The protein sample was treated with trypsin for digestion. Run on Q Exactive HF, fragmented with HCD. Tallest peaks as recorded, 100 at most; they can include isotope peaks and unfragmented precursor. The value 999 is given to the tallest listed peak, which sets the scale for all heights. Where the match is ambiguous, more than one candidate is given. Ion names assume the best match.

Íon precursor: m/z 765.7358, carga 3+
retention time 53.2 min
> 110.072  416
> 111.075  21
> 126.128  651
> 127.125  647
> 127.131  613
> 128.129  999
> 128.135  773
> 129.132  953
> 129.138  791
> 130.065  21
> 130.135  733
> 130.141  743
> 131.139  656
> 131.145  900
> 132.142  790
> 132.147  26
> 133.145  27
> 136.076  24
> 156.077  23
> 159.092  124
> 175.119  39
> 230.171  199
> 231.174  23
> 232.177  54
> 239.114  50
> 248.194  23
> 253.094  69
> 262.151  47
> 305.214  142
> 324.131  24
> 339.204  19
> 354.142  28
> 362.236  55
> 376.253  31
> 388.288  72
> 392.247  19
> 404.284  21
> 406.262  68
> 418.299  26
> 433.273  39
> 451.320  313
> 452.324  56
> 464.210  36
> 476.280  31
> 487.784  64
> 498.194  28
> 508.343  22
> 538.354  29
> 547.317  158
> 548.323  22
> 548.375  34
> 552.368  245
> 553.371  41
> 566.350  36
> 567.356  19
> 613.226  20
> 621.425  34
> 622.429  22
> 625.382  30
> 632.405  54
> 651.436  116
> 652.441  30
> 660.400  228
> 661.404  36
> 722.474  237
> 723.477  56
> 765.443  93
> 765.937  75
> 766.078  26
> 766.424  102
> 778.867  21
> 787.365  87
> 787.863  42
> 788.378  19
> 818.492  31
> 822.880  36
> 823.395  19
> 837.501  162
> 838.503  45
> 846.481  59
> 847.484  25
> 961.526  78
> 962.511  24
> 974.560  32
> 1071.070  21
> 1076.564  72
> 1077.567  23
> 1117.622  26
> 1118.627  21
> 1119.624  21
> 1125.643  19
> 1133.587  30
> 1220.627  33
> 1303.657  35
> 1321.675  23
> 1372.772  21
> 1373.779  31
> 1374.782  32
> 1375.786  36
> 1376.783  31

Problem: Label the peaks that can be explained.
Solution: 451.320 y1 +K(tmtpro); 552.368 y2 +T; 651.436 y3 +V; 722.474 y4 +A; 837.501 y5 +D; 974.560 y6 +H; 487.784 y6^2+; 362.236 b1 +(tmtpro)-G; 433.273 b2 +A; 547.317 b3 +N; 660.400 b4 +L; 846.481 b5 +W; 787.365 b12^2+; 822.880 b13^2+ +A; 632.405 a4; 239.114 internal-TH; 253.094 internal-HD; 324.131 internal-HDA; 354.142 internal-THD; 110.072 Imm-H; 159.092 Imm-W; 305.214 tag ion; 126.128 reporter; 127.125 reporter; 127.131 reporter; 128.129 reporter; 128.135 reporter; 129.132 reporter; 129.138 reporter; 130.135 reporter; 130.141 reporter; 131.139 reporter; 131.145 reporter; 132.142 reporter; 132.147 reporter; 133.145 reporter; 111.075 Imm-H isotope; 452.324 y1 isotope; 548.323 b3 isotope; 553.371 y2 isotope; 652.441 y3 isotope; 661.404 b4 isotope; 723.477 y4 isotope; 787.863 b12^2+ isotope; 838.503 y5 isotope; 847.484 b5 isotope

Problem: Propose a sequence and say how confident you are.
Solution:
- (tmtpro)-GANLWDDGSTHDAVTK(tmtpro) | 0.99

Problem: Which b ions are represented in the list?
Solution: b1, b2, b3, b4, b5, b12 and b13.

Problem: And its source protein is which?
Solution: PYK10-binding protein 1 (PBP1, O04314), residues 12 to 27 (other genes whose proteins hold it: 4).

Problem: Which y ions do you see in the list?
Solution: y1, y2, y3, y4, y5 and y6.